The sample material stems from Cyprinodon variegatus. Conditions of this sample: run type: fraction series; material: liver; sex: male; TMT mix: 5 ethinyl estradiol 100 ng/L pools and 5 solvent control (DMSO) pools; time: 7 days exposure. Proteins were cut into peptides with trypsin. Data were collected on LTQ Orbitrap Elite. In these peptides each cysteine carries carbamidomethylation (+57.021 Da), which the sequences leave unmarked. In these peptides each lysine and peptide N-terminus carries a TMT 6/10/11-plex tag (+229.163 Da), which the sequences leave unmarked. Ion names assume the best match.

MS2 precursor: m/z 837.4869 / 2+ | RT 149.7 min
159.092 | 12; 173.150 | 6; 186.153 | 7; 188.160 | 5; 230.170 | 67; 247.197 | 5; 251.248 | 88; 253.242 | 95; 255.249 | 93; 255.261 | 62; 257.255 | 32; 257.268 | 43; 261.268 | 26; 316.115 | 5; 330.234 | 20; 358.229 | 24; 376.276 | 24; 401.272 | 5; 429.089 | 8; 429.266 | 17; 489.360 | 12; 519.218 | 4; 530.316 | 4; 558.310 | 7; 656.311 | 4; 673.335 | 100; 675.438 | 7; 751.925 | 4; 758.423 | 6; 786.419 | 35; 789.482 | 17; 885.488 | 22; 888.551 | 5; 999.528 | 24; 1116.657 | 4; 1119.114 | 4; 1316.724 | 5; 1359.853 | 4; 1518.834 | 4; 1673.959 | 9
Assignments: 159.09 imm. W; 230.17 whole tag; 316.12 internal AED; 330.23 a(1); 358.23 b(1); 376.28 y(1); 401.27 a(2); 429.27 b(2); 489.36 y(2); 530.32 a(3); 558.31 b(3); 656.31 b(4)-NH3; 673.34 b(4); 675.44 y(3); 758.42 a(5); 786.42 b(5); 789.48 y(4); 885.49 b(6); 888.55 y(5); 999.53 b(7); 1116.66 y(7); 1673.96 prec
Top candidate: QAEDIVNWLK, near certain, 99%
Modifications: only the fixed ones | Monoisotopic mass: 1672.9554 Da | Mass error: +2.3 ppm | Intensity explained: 46% | Backbone bonds with an ion: 9 of 9 | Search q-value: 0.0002 | Organism: Cyprinodon variegatus | Neutral mass: 1672.959 Da